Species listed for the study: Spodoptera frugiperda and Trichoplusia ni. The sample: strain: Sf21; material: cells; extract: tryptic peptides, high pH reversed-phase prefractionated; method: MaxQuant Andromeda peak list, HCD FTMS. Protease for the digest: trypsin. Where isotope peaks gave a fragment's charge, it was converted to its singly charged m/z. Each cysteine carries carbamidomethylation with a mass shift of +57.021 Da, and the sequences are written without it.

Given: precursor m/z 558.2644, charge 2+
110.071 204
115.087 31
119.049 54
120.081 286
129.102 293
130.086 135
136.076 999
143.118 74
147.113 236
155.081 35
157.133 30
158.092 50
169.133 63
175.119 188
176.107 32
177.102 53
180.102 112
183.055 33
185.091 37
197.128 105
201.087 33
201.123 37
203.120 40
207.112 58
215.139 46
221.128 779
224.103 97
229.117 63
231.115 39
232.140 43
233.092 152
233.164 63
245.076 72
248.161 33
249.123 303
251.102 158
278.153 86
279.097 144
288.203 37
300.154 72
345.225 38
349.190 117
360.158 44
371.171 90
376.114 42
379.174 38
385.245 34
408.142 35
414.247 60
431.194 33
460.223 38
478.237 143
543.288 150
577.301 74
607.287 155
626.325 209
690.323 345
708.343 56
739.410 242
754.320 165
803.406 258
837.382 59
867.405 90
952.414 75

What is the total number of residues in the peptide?
Its length is 9 residues.

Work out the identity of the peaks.
a2	221.13
y6-CH4SO	690.32
b2	249.12
F immonium	120.08
y7-CH4SO	803.41
y1	175.12
y6	754.32
y5	607.29
y5-CH4SO	543.29
y7	867.41
y4-CH4SO	414.25
y1-NH3	158.09
y2	232.14
b2-H2O	231.12
y3	379.17

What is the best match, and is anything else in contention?
TFIM[Oxidation]EVM[Oxidation]GR
Match probability: 99%

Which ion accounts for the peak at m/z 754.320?
Ion: y6. m/z: 754.320. Corresponds to the last 6 residues (MEVMGR), charge 1+.

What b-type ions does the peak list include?
b2.

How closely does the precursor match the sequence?
Using the theoretical m/z of 558.2648, one obtains an error of -0.8 ppm.

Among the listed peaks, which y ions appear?
y1, y2, y3, y5, y6 and y7.